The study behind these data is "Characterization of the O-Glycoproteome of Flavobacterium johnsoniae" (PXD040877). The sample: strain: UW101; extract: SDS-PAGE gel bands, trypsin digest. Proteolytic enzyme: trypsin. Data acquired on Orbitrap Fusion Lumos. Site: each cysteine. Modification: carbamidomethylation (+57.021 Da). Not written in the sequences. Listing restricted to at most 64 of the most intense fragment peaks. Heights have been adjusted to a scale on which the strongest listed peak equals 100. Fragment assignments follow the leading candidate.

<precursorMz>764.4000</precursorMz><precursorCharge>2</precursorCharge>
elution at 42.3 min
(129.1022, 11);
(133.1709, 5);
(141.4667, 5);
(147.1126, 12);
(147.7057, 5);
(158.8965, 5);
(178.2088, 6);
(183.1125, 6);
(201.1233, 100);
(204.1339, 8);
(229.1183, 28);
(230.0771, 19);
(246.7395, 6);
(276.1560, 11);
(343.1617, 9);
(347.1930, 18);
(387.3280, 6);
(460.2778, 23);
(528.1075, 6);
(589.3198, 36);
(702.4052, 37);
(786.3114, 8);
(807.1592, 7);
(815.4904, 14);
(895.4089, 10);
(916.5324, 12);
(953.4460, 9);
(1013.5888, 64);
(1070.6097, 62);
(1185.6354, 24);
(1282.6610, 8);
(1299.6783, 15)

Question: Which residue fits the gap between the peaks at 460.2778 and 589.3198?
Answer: Gap of 129.0420 observed, consistent with residue mass 129.0426 for glutamate (E).

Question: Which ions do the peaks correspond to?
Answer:
147.1126 y1
276.1560 y2
347.1930 y3
460.2778 y4
589.3198 y5
702.4052 y6
815.4904 y7
916.5324 y8
1013.5888 y9
1070.6097 y10
1185.6354 y11
1299.6783 y12
229.1183 b2
343.1617 b3
129.1022 y1-H2O
1282.6610 y12-NH3
201.1233 a2
230.0771 int. ND

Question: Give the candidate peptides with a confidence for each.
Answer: DLNDGPTLIELAEK
Chance of being right: 99%

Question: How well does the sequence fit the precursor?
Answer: The deviation from the calculated m/z of 764.3987 is +1.7 ppm.

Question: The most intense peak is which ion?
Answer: You are looking at a2 at m/z 201.1233, which corresponds to the first 2 residues (DL), charge 1+, minus CO.